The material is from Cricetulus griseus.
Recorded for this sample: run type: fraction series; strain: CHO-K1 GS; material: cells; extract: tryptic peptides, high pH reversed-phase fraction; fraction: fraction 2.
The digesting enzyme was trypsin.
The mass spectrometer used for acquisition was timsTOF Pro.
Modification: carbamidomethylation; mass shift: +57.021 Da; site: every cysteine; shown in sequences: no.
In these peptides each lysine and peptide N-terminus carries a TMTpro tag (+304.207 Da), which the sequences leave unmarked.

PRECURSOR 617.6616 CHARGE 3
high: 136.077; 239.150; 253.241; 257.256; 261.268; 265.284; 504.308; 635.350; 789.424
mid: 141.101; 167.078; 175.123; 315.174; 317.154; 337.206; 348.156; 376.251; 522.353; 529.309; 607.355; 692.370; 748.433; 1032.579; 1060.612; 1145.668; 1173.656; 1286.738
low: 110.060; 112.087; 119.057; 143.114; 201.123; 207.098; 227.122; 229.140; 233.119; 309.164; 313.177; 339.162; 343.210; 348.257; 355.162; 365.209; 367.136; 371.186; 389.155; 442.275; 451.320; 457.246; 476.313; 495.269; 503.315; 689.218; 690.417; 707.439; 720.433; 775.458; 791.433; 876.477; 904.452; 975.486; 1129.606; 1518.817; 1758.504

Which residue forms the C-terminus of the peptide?
Arginine, symbol R.

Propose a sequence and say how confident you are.
- AQMLQADPYSVPAR - 99%

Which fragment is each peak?
R-NH3 immonium 112.087
Y immonium 136.077
y3 343.210
internal PYS 348.156
a1 348.257
b1 376.251
y4 442.275
a2 476.313
b2 504.308
y5 529.309
a3 607.355
b3 635.350
y6 692.370
b4 748.433
y7 789.424
y8 904.452
y9 975.486